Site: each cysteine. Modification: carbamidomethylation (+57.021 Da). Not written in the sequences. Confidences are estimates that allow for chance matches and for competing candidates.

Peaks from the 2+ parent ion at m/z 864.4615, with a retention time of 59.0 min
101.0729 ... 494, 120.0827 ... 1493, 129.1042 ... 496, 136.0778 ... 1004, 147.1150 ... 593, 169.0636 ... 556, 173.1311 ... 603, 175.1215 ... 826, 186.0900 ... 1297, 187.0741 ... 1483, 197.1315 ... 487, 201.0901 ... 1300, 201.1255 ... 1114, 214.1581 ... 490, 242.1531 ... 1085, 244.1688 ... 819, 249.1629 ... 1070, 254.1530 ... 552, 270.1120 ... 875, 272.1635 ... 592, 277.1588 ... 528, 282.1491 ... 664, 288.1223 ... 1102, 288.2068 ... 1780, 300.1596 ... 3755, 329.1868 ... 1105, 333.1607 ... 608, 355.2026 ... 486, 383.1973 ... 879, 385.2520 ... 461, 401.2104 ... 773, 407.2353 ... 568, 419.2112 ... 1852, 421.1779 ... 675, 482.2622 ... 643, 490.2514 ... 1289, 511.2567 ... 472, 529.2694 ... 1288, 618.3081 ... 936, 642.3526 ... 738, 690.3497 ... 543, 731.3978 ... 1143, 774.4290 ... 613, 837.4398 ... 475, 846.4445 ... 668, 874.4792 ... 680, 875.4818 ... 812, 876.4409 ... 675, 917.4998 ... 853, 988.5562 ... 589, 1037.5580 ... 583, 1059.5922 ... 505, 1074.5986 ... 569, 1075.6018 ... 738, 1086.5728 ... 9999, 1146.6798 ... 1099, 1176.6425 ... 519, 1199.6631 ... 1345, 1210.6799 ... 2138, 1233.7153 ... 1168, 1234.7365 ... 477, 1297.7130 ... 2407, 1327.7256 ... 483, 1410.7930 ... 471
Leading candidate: AESLQIPIWSEADLR
ID confidence: confident, 99%
Chemical formula: C77H122N20O25; Precursor error: +11.2 ppm; Matched intensity: 42%; Protein's organism: Brochothrix thermosphacta; Observed mass: 1726.908 Da; Order not shown by the fragments: A1-E2, P7-I8, S10-D13
Peaks accounted for:
ion	m/z
immonium Q	101.0729
y1	175.1215
b2	201.0901
b3-H2O	270.1120
b3	288.1223
y2	288.2068
internal-ADL	300.1596
internal-SLQ	329.1868
b4-H2O	383.1973
b4	401.2104
b5-H2O	511.2567
b5	529.2694
b6	642.3526
y6	690.3497
y7	876.4409
y9	1086.5728
y10	1199.6631
y11	1327.7256

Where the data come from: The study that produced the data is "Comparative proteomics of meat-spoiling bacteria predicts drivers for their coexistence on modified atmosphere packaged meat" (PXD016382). Recorded for this sample: material: bacterial cells; medium: meat simulation medium; time: exponential growth phase. Cleavage enzyme: trypsin. Spectra from Q Exactive HF-X, fragmentation method HCD.